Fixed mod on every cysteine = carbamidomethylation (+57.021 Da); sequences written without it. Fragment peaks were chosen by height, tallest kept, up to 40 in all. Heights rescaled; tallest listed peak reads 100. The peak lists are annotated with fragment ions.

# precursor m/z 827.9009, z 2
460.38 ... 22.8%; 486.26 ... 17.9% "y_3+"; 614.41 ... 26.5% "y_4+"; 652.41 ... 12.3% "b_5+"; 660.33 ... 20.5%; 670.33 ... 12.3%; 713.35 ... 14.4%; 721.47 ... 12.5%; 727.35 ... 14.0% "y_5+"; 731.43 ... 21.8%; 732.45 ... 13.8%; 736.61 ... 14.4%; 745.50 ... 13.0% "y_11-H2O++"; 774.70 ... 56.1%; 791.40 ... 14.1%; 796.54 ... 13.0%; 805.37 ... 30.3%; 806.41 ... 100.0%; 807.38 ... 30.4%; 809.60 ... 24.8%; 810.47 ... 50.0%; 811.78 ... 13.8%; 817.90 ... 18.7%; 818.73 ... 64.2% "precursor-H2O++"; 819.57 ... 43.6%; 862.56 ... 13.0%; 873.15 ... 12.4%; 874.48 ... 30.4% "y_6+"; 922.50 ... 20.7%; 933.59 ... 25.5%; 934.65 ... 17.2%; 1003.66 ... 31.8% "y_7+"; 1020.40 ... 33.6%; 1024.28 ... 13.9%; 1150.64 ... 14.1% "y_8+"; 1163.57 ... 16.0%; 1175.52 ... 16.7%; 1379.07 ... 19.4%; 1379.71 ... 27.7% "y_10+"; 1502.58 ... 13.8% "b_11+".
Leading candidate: FQDNFEFIQWFK(+6)
Assignment confidence: 99%
Could also be: nothing close
Calculated mass: 1653.7923 Da | Error: -3.1 ppm | Share of listed intensity explained: 27% | Backbone bonds with an ion: 8 of 11 | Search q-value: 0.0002 | Source protein: Microtubule-associated protein RP/EB family member 3 (Mapre3, Q6PER3) | Location: 101-112 | Taxon: Mus musculus | Stretches of unproven order: F1-Q2, D3-N4, W10-F11

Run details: The sample was prepared from Mus musculus. TtT/GF cells SILAC-labelled (light Arg/Lys vs 13C6 Arg/Lys); vehicle (light) mixed with TGFβ or SB431542 (heavy) samples; proteins fractionated into about 24 fractions; LC-MS/MS on LTQ Orbitrap. Digestion: trypsin. Acquired on LTQ Orbitrap. Low-resolution MS/MS; allow 0.5 m/z on fragment masses.